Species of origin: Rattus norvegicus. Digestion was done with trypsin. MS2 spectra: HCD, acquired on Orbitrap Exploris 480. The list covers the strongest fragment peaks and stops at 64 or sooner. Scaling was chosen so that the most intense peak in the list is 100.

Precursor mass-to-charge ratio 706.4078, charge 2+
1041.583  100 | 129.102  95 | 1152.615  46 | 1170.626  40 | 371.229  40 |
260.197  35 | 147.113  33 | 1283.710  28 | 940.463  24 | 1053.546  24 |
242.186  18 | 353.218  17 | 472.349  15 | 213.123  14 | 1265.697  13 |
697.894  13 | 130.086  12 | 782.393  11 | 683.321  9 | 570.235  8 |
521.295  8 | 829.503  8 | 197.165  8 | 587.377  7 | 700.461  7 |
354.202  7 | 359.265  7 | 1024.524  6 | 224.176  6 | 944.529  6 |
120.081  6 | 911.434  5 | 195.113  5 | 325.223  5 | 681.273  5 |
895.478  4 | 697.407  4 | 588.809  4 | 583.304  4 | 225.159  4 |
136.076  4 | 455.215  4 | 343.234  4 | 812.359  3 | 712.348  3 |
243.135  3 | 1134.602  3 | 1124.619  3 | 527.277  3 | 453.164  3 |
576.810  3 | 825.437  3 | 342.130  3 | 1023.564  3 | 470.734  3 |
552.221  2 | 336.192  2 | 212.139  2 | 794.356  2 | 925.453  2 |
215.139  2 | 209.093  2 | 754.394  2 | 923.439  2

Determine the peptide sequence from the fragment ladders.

The 2+ precursor at m/z 706.4078 corresponds to a neutral mass of 1410.801 Da.

Start at 19.018 (water plus a proton) and follow the y series from the C-terminus:
y1 147.113: +128.095 = K
y2 260.197: +113.084 = L/I
y3 359.265: +99.068 = V
y4 472.349: +113.084 = L/I
y5 587.377: +115.028 = D
y6 700.461: +113.084 = L/I
y7 829.503: +129.042 = E
y8 944.529: +115.026 = D
y9 1041.583: +97.054 = P
y10 1170.626: +129.043 = E
y11 1283.710: +113.084 = L/I
Between the last y ion and the whole peptide (MH+): 128.10 = K

b series from the N-terminal end, starting value H+ (1.007):
b2 242.186: +241.179 = a gap consistent with K + L/I
b3 371.229: +129.043 = E
b5 583.304: +212.075 = a gap consistent with D + P
b6 712.348: +129.044 = E
b7 825.437: +113.089 = L/I
b8 940.463: +115.026 = D
b9 1053.546: +113.083 = L/I
b10 1152.615: +99.069 = V
b11 1265.697: +113.082 = L/I
Final b -> MH+ less water: 128.10 = K

For the matched peptide, KLEPDELDLVLK, the calculated mass is 1410.797 Da. The masses do not tell L from I, so that choice is not read from the ladders.

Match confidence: very strong, 99%
Annotation: 129.102 -> y1-H2O; 130.086 -> y1-NH3; 147.113 -> y1; 215.139 -> int LE-CO; 224.176 -> b2-H2O; 225.159 -> b2-NH3; 242.186 -> b2; 243.135 -> int LE; 260.197 -> y2; 342.130 -> int EPD; 343.234 -> a3; 353.218 -> b3-H2O; 354.202 -> b3-NH3; 359.265 -> y3; 371.229 -> b3; 455.215 -> int LEPD; 470.734 -> b8²⁺; 472.349 -> y4; 521.295 -> y9²⁺; 527.277 -> b9²⁺; 576.810 -> b10²⁺; 583.304 -> b5; 587.377 -> y5; 683.321 -> int PDELDL; 697.407 -> precursor-H2O²⁺; 697.894 -> precursor-NH3²⁺; 700.461 -> y6; 712.348 -> b6; 825.437 -> b7; 829.503 -> y7; 923.439 -> b8-NH3; 940.463 -> b8; 944.529 -> y8; 1023.564 -> y9-H2O; 1041.583 -> y9; 1053.546 -> b9; 1124.619 -> a10; 1134.602 -> b10-H2O; 1152.615 -> b10; 1170.626 -> y10; 1265.697 -> b11; 1283.710 -> y11